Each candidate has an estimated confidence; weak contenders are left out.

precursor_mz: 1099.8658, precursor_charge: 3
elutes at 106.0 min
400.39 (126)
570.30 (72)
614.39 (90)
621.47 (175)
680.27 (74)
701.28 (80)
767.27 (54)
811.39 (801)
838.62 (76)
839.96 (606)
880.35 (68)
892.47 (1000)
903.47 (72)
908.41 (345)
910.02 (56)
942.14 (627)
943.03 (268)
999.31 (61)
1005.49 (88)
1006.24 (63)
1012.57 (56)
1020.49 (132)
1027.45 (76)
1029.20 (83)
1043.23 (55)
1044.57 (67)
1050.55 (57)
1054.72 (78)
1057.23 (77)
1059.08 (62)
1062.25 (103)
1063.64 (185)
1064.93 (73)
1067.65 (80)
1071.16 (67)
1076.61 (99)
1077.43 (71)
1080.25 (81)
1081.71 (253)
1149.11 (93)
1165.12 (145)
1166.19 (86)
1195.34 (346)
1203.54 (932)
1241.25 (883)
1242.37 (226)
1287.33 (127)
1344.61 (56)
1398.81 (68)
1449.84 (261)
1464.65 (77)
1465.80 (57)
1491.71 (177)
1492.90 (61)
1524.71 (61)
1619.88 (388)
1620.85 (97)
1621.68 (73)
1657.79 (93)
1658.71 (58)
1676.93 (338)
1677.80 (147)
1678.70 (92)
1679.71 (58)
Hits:
1) (tmt)-GLP(ox)GPPGAP(ox)GPQGFQGPPGEP(ox)GEP(ox)GASGPMGPR: 45%
2) (tmt)-GLP(ox)GPP(ox)GAPGPQGFQGPPGEP(ox)GEP(ox)GASGPMGPR: 15%
3) (tmt)-GLPGPP(ox)GAP(ox)GPQGFQGPPGEP(ox)GEP(ox)GASGPMGPR: 10%
Localization is not certain.
Neutral mass: 3296.576 Da
Ion assignments for the first candidate:
400.39 → b2
570.30 → b4
614.39 → y6
621.47 → y13^2+
701.28 → y7
811.39 → y17^2+
839.96 → y18^2+
892.47 → b8
942.14 → y10
943.03 → y10 M+1
1005.49 → b9
1020.49 → b20-18^2+ or b20-17^2+
1029.20 → b20^2+
1044.57 → b10-18
1076.61 → b21-18^2+
1203.54 → y25^2+
1241.25 → y13
1242.37 → y13 M+1
1344.61 → b13
1449.84 → y31^2+
1491.71 → b14
1492.90 → b14 M+1
1524.71 → y16
1619.88 → b15
1620.85 → b15 M+1
1676.93 → b16
1677.80 → b16 M+1

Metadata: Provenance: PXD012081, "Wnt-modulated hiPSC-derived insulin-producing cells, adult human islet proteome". The sample originates from Homo sapiens. Sample conditions: run type: fraction series; material: hiPSC-derived pancreatic endocrine cells and adult pancreatic islets (mixed in TMT pool); extract: basic pH reversed-phase peptide fraction. Digestion protease: trypsin. Measured on Orbitrap Fusion (CID). Fragment m/z values are accurate only to about 0.5.